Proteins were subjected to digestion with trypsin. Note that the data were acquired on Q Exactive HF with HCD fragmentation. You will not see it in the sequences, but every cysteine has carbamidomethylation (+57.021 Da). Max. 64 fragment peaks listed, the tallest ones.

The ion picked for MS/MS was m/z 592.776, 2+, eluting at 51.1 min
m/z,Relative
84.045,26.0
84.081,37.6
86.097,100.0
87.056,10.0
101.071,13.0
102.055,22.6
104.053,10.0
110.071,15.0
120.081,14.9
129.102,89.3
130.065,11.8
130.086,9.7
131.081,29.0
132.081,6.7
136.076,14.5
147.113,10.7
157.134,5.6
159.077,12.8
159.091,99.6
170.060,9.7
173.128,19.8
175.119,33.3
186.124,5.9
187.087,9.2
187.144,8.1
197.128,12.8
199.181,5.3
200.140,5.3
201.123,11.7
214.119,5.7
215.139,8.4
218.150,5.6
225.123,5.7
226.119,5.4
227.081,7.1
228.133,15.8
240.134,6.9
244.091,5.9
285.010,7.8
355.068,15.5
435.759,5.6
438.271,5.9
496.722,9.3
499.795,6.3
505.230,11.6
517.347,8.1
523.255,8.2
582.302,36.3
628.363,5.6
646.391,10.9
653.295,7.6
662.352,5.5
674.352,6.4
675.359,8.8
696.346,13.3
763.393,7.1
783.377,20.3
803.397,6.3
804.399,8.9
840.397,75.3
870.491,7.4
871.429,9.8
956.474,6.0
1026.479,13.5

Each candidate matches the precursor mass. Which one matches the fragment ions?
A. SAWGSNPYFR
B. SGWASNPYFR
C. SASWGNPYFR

Answer: A

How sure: 0.99
What each peak is:
| m/z | ion |
|---|---|
| 175.119 | y(1) +R |
| 582.302 | y(4) +PYF |
| 696.346 | y(5) +N |
| 783.377 | y(6) +S |
| 840.397 | y(7) +G |
| 1026.479 | y(8) +W |
| 159.077 | b(2) +SA |
| 505.230 | y(8)-NH3^2+ |
| 131.081 | a(2) |
| 87.056 | immonium N |
| 120.081 | immonium F |
| 136.076 | immonium Y |
| 159.091 | immonium W |